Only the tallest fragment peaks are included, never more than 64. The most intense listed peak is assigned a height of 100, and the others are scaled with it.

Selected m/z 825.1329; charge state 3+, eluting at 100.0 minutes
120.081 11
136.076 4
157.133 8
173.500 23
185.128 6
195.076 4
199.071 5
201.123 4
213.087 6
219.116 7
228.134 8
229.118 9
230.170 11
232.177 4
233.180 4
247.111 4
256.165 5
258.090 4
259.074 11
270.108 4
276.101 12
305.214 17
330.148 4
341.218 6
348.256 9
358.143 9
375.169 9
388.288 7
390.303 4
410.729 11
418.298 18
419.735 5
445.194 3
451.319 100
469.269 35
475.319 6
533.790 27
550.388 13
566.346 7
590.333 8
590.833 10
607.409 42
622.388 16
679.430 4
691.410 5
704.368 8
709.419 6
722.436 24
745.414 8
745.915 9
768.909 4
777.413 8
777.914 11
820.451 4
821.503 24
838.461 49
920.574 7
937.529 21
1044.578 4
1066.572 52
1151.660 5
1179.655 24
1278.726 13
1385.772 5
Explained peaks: [(451.319, "y1+ +K[TMTpro]"), (550.388, "y2+ +V"), (607.409, "y3+ +G"), (722.436, "y4+ +D"), (821.503, "y5+ +V"), (920.574, "y6+ +V"), (418.298, "b1+ +[TMTpro]-L"), (475.319, "b2+ +G"), (622.388, "b3+ +F"), (709.419, "b4+ +S"), (838.461, "b5+ +E"), (937.529, "b6+ +V"), (1066.572, "b7+ +E"), (1179.655, "b8+ +L"), (1278.726, "b9+ +V"), (691.410, "b4-H2O+"), (820.451, "b5-H2O+"), (390.303, "a1+"), (1151.660, "a8+"), (201.123, "int EV-CO"), (219.116, "int M[Oxidation]V-CO"), (228.134, "int VQ"), (229.118, "int EV"), (247.111, "int M[Oxidation]V"), (276.101, "int QM[Oxidation]"), (341.218, "int LVQ"), (375.169, "int VQM[Oxidation]"), (445.194, "int SEVE"), (120.081, "immonium F"), (305.214, "cleaved tag")]
Call: [TMTpro]-LGFSEVELVQM[Oxidation]VVDGVK[TMTpro] - 99%
PTMs: a TMTpro tag on the N-terminus, oxidation on M11 and a TMTpro tag on K17
Theoretical neutral mass: 2472.3795 Da
Error: -1.1 ppm
Bonds covered: 15 of 16
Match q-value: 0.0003
Source protein: Creatine kinase B-type (Ckb, P07335)
Residues: 342-358
Observed mass: 2472.377 Da

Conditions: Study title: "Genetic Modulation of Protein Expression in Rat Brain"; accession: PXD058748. Source organism: Rattus norvegicus. The sample: material: whole brain. The protease used was trypsin. Which instrument and fragmentation? Orbitrap Fusion and HCD.